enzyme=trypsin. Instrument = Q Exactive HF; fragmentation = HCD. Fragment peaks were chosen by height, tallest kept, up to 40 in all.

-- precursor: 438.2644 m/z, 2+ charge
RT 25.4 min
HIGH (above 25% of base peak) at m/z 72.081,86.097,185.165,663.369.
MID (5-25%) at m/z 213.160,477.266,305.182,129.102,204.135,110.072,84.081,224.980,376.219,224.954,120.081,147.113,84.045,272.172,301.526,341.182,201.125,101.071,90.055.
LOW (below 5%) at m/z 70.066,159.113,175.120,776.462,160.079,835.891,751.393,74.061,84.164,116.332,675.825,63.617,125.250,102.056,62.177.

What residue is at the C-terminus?
Lysine (K).

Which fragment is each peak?
72.081,imm V
74.061,imm T
84.081,imm K-NH3
86.097,imm L/I
129.102,y1-H2O
147.113,y1
185.165,a2
201.125,internal LS
204.135,y2
213.160,b2
305.182,y3
376.219,y4
477.266,y5
663.369,y7

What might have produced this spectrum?
VLSVTATGK (99%)